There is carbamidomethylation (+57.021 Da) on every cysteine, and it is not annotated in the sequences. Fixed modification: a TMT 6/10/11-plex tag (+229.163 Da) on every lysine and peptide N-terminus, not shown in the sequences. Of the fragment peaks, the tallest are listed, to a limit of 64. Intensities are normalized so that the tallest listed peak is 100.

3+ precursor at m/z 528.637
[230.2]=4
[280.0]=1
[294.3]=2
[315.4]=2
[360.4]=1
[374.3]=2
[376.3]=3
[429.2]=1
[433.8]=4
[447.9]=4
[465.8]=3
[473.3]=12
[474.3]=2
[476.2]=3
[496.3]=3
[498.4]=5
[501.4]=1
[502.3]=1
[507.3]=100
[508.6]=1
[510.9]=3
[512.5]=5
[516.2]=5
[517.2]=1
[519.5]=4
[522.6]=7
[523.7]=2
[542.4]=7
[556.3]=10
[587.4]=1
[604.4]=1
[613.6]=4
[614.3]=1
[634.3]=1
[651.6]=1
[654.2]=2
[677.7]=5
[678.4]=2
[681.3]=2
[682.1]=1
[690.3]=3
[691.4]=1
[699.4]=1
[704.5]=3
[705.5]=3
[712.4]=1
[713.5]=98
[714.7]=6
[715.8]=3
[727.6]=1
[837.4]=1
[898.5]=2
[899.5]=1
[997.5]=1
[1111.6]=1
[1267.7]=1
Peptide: KCFGCPK - 0.90
Molecular formula: C62[13C]12H121N14[15N]3O16S2 | Calculated mass: 1582.8932 Da | Intensity explained: 14% | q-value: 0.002 | Measured neutral mass: 1582.889 Da | Order not shown by the fragments: K1-C2
Marked peaks:
374.3  b2++
376.3  y1+
447.9  b3++
473.3  y2+
474.3  y2+ M+1
476.2  b4++
522.6  prec-H2O+++
556.3  b5++
690.3  y4+
691.4  y4+ M+1

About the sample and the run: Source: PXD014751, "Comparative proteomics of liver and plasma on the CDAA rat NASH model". The sample originates from Rattus norvegicus. Sample details: strain: Han Wistar (RjHan:WI); time: 12 weeks on diet; diet: CDAA and CSAA animals mixed in one TMT plex. Digestion protease: trypsin. The spectra come from Orbitrap Fusion Lumos, and fragmentation was by CID. Fragment m/z values are accurate only to about 0.5.